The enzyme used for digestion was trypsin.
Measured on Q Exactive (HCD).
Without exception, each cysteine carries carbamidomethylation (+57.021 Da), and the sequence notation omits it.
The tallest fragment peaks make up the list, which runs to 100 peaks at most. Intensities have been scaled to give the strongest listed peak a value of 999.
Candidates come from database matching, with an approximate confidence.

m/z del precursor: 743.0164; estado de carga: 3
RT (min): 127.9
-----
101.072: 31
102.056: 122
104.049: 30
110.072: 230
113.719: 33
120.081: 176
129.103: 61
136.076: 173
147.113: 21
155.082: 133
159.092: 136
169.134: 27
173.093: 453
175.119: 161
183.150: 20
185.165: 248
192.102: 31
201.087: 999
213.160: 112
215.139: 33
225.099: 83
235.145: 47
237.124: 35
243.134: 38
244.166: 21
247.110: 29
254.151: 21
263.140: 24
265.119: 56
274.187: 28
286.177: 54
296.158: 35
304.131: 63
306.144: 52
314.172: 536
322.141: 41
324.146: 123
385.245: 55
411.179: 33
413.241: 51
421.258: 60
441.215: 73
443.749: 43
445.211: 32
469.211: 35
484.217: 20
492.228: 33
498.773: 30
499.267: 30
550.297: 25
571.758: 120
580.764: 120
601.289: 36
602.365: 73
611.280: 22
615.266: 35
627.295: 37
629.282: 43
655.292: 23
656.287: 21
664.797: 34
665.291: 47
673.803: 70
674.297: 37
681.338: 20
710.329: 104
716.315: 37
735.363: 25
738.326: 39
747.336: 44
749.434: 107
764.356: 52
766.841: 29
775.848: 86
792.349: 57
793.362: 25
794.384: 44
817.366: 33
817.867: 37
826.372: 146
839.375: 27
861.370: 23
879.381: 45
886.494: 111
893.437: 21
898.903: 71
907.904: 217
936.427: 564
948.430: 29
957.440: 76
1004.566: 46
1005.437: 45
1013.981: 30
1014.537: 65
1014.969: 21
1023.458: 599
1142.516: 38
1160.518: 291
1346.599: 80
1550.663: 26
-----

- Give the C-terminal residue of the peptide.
  R, arginine.

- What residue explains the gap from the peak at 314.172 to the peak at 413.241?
  Peak-to-peak difference 99.069; matches valine (V), residue mass 99.068.

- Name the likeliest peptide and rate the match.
  1) AELVYTGFWHSPECEFVR 0.99

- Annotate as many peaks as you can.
  175.119: y1 +R
274.187: y2 +V
421.258: y3 +F
550.297: y4 +E
710.329: y5 +C
839.375: y6 +E
936.427: y7 +P
1023.458: y8 +S
1160.518: y9 +H
580.764: y9++
1346.599: y10 +W
673.803: y10++
747.336: y11++ +F
775.848: y12++ +G
826.372: y13++ +T
907.904: y14++ +Y
957.440: y15++ +V
1013.981: y16++ +L
201.087: b2 +AE
314.172: b3 +L
413.241: b4 +V
1142.516: y9-H2O
571.758: y9-H2O++
664.797: y10-H2O++
665.291: y10-NH3++
738.326: y11-H2O++
766.841: y12-H2O++
817.366: y13-H2O++
817.867: y13-NH3++
898.903: y14-H2O++
948.430: y15-H2O++
296.158: b3-H2O
173.093: a2
286.177: a3
385.245: a4
185.165: internal LV-CO
213.160: internal LV
215.139: internal EL-CO
225.099: internal HS
235.145: internal VY-CO
237.124: internal YT-CO
243.134: internal EL
247.110: internal YT-H2O
263.140: internal VY
265.119: internal YT
304.131: internal YTG-H2O
306.144: internal TGF
322.141: internal YTG
324.146: internal WH
411.179: internal WHS
469.211: internal YTGF
492.228: internal TGFW
102.056: imm(E)
110.072: imm(H)
120.081: imm(F)
136.076: imm(Y)
159.092: imm(W)